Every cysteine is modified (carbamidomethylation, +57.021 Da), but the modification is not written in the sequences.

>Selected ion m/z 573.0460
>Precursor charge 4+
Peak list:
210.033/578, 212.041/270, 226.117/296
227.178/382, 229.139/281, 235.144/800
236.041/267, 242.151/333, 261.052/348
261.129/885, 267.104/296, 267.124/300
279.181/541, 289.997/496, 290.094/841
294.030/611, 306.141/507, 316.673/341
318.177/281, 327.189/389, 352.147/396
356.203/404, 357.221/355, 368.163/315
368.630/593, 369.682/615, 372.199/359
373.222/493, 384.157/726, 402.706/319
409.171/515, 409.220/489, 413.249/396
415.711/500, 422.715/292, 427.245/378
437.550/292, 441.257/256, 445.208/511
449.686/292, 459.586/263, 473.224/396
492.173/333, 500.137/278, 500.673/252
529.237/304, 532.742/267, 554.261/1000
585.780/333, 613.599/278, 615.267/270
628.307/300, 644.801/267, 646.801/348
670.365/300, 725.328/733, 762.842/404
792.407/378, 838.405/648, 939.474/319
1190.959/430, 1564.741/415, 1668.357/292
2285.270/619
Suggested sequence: NKGLTYNDTMLYYLNLPQK (low)
Ions assigned: {"226.12": "b2-NH3", "413.25": "b4", "445.21": "b8-NH3 2+"}

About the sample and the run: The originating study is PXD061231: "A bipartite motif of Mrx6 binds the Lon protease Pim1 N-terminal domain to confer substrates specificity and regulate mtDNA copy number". The sample was prepared from Saccharomyces cerevisiae. Experimental condition: material: mitochondria. The digest was prepared with trypsin. The experiment used impact II as its mass spectrometer. Processing: isotope clusters collapsed and converted to charge 1; other peaks left as measured.